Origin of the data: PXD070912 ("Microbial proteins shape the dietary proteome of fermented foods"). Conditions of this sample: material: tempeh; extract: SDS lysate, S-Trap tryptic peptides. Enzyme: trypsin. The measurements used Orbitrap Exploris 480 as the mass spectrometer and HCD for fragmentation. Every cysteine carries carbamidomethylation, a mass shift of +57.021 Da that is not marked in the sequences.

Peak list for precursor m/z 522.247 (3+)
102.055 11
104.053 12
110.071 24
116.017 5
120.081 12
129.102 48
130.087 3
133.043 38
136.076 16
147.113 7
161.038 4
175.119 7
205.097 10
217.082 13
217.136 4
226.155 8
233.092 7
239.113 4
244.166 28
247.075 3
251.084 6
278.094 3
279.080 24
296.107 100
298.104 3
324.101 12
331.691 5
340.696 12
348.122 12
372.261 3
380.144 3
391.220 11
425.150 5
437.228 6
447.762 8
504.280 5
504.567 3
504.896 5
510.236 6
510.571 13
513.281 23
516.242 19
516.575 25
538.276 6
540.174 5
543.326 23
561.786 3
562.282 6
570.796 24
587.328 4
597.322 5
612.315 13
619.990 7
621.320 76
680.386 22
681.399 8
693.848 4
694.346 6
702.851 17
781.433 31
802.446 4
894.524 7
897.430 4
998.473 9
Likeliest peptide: CYTDMITHGNKPK
Estimated confidence: 99%
Mods: only the fixed ones
Calculated mass: 1563.7174 Da
Residues whose order the peaks leave open: G9-N10
Fragment matches:
102.055 11 n/a
104.053 12 imm. M
110.071 24 imm. H
116.017 5 n/a
120.081 12 n/a
129.102 48 y(1)-18
130.087 3 y(1)-17
133.043 38 a(1)
136.076 16 imm. Y
147.113 7 y(1)
161.038 4 n/a
175.119 7 n/a
205.097 10 n/a
217.082 13 int TD
217.136 4 n/a
226.155 8 y(2)-18
233.092 7 n/a
239.113 4 int TH
244.166 28 y(2)
247.075 3 int DM
251.084 6 n/a
278.094 3 n/a
279.080 24 n/a
296.107 100 a(2)
298.104 3 n/a
324.101 12 b(2)
331.691 5 n/a
340.696 12 y(6)^2+
348.122 12 int TDM
372.261 3 y(3)
380.144 3 int YTD
391.220 11 y(7)^2+
425.150 5 b(3)
437.228 6 int HGNK
447.762 8 y(8)^2+
504.280 5 y(9)-18^2+
504.567 3 n/a
504.896 5 n/a
510.236 6 n/a
510.571 13 n/a
513.281 23 y(9)^2+
516.242 19 precursor-18^3+
516.575 25 precursor-17^3+
538.276 6 n/a
540.174 5 b(4)
543.326 23 y(5)
561.786 3 y(10)-18^2+
562.282 6 y(10)-17^2+
570.796 24 y(10)^2+
587.328 4 n/a
597.322 5 n/a
612.315 13 y(11)-18^2+
619.990 7 n/a
621.320 76 y(11)^2+
680.386 22 y(6)
681.399 8 n/a
693.848 4 y(12)-18^2+
694.346 6 y(12)-18^2+ iso1
702.851 17 y(12)^2+
781.433 31 y(7)
802.446 4 n/a
894.524 7 y(8)
897.430 4 n/a
998.473 9 n/a